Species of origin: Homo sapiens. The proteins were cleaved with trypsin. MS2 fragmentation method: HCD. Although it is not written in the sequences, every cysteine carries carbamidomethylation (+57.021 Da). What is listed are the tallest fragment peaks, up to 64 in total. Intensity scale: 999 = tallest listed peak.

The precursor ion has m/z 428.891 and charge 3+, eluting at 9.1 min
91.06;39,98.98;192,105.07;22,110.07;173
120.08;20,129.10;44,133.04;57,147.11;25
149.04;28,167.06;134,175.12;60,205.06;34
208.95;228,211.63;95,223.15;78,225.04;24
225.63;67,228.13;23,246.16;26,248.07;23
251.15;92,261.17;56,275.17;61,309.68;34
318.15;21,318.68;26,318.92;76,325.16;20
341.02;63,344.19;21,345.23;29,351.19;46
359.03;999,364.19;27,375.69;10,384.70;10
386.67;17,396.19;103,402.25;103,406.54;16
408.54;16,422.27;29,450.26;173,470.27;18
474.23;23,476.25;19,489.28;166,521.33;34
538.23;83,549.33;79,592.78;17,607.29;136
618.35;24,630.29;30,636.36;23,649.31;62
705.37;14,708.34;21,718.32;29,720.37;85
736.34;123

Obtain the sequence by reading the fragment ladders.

Precursor neutral mass is 1283.651 Da (m/z 428.891, charge state 3+).

y series, reading in from the C-terminus, initial value water plus a proton (19.018):
y1 175.12: +156.10 = R
y2 246.16: +71.04 = A
y3 345.23: +99.07 = V
y4 402.25: +57.02 = G
y5 489.28: +87.03 = S
y6 649.31: +160.03 = C(+57.02)
y7 736.34: +87.03 = S
MH+ minus the last y ion: 548.32 = an open gap

b series from the N-terminal end, starting value H+ (1.007):
b 351.19: +350.18 = an open gap
b 450.26: +99.07 = V
b 549.33: +99.07 = V
b 636.36: +87.03 = S

So far the sequence reads [350.18 Da]VVSCSGVAR, with masses in place of the unread parts.

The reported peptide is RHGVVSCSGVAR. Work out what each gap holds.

- RHG: calculated 350.181, observed 350.18
Total: 1283.652 Da calculated, 1283.651 Da from the precursor.

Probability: 0.99
Identified fragments:
immonium H: 110.07
immonium C(cam): 133.04
y1: 175.12
b4^2: 225.63
int GVA: 228.13
y2: 246.16
b5^2: 275.17
b6-H2O^2: 309.68
b6^2: 318.68
y6^2: 325.16
y3: 345.23
b3: 351.19
y4: 402.25
b4: 450.26
y5: 489.28
a5: 521.33
b5: 549.33
b6-H2O: 618.35
b6: 636.36
y6: 649.31
y7-H2O: 718.32
y7: 736.34